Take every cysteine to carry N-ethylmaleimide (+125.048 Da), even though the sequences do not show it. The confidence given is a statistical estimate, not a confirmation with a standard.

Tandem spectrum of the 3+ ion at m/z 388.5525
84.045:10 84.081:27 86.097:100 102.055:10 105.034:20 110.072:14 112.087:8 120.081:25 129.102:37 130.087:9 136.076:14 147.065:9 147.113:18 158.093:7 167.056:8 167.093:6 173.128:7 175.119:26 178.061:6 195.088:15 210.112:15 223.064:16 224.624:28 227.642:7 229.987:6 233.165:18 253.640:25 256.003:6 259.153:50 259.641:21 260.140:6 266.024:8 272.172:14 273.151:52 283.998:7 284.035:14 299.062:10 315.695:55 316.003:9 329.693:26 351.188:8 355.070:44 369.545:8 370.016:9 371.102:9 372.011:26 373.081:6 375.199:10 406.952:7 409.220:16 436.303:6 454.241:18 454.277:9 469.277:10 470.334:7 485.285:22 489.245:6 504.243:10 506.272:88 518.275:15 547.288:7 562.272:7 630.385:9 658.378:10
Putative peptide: GHRPPLPSFR
Certainty: 99%
Calculated monoisotopic mass: 1162.6360 Da | Mass error: -0.2 ppm | Share of listed intensity explained: 44% | Cleavages seen: 8 of 9 | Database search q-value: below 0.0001
Fragment annotation: {"L/I immonium": 86.097, "H immonium": 110.072, "R-NH3 immonium": 112.087, "F immonium": 120.081, "y1-NH3": 158.093, "a2": 167.093, "y1": 175.119, "b2": 195.088, "b4^2": 224.624, "y4^2": 253.640, "b5^2": 273.151, "b6^2": 329.693, "b3": 351.188, "y9^3": 369.545, "y3": 409.220, "y8^2": 485.285, "y4-NH3": 489.245, "y4": 506.272, "a6": 630.385, "b6": 658.378}

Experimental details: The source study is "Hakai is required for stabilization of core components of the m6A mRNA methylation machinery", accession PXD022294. Sample origin: Drosophila melanogaster. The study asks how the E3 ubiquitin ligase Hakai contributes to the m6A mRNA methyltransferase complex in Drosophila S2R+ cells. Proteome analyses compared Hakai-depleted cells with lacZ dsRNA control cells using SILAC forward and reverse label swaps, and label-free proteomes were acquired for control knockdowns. Experimental condition: strain: S2R+; material: cells; genotype: control knockdown (lacZ dsRNA). Proteolytic enzyme: trypsin. Spectra were recorded on Q Exactive Plus using HCD fragmentation.